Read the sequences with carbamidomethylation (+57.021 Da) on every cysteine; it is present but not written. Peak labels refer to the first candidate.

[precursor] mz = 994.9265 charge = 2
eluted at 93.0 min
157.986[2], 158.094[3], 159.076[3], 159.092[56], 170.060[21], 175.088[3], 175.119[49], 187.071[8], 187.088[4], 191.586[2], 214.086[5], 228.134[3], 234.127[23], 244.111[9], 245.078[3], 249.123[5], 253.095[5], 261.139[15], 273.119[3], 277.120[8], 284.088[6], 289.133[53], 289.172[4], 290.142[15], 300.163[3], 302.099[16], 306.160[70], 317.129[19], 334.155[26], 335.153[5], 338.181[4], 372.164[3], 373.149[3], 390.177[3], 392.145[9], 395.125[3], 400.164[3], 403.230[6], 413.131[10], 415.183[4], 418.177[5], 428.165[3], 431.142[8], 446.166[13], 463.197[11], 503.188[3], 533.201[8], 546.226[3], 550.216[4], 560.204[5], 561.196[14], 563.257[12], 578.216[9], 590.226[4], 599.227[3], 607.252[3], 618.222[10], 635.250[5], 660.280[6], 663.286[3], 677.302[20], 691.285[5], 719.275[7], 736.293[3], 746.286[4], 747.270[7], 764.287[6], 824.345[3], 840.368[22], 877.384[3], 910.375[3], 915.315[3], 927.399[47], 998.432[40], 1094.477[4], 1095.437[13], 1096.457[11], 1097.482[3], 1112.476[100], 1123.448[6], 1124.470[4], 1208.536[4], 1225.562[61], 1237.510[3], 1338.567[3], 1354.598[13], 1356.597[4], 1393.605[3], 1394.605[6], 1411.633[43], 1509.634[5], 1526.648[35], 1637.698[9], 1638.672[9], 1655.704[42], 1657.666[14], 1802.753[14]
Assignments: 175.119 y1 | 290.142 y2 | 403.230 y3 | 563.257 y4 | 677.302 y5 | 840.368 y6 | 927.399 y7 | 998.432 y8 | 1112.476 y9 | 1225.562 y10 | 1354.598 y11 | 1411.633 y12 | 1526.648 y13 | 1655.704 y14 | 1802.753 y15 | 334.155 b2 | 463.197 b3 | 578.216 b4 | 635.250 b5 | 764.287 b6 | 877.384 b7 | 158.094 y1-17 | 273.119 y2-17 | 546.226 y4-17 | 660.280 y5-17 | 910.375 y7-17 | 1094.477 y9-18 | 1095.437 y9-17 | 1208.536 y10-17 | 1393.605 y12-18 | 1394.605 y12-17 | 1509.634 y13-17 | 1637.698 y14-18 | 1638.672 y14-17 | 560.204 b4-18 | 746.286 b6-18 | 306.160 a2 | 607.252 a5 | 736.293 a6 | 159.076 int(AS) | 187.071 int(GE) | 228.134 int(IN) | 245.078 int(ED) | 284.088 int(EDG-18) | 302.099 int(EDG) | 392.145 int(FED) | 415.183 int(DGEI) | 431.142 int(EDGE) | 503.188 int(NCLD) | 159.092 imm(W)
Proposed sequence: WFEDGEINASYNCLDR
Confidence in the match: near certain
Mass error: +0.7 ppm; Matched intensity: 71%; Bond coverage: 15 of 15; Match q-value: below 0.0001; Residues whose order the peaks leave open: none

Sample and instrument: The sample comes from Cupriavidus metallidurans CH34. Experimental condition: medium: Tris-buffered mineral salt medium with sodium gluconate. Protease: trypsin. Fragmentation: HCD; instrument: Orbitrap Exploris 480.